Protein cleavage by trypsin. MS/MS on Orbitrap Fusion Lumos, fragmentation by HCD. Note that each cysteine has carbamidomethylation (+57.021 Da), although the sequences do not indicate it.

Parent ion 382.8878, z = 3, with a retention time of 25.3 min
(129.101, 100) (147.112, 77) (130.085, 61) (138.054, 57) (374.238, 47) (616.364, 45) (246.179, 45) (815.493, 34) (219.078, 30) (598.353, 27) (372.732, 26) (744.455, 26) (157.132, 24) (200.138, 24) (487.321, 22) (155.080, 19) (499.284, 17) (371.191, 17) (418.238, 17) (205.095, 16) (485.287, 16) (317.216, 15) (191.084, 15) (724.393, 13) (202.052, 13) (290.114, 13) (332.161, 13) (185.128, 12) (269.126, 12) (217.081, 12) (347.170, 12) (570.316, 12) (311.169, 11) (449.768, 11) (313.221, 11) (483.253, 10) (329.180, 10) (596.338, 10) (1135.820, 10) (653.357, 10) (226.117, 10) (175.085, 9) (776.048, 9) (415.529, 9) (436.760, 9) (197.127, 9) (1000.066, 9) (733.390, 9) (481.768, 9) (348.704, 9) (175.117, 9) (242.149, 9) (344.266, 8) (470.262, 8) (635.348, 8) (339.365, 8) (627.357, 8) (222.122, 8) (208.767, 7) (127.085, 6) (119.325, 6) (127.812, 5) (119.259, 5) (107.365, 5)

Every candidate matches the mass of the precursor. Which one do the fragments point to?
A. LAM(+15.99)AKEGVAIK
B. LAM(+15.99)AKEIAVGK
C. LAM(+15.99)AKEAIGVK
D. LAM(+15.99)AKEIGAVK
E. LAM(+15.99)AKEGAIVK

Answer: D
How many b and y ions does each candidate match? 9 for A, 10 for B, 10 for C, 12 for D and 10 for E.

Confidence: 0.99
Labelled peaks:
129.101  y1-H2O
130.085  y1-NH3
147.112  y1
157.132  a2
185.128  b2
191.084  AM(+15.99)-CO internal
200.138  AK internal
219.078  AM(+15.99) internal
242.149  IGA internal
246.179  y2
290.114  AM(+15.99)A internal
311.169  AKE-H2O internal
317.216  y3
329.180  AKE internal
332.161  b3
347.170  M(+15.99)AK internal
371.191  EIGA internal
372.732  y7++
374.238  y4
449.768  y9-CH4SO++
481.768  y9++
487.321  y5
596.338  b6-CH4SO
598.353  y6-H2O
616.364  y6
744.455  y7
815.493  y8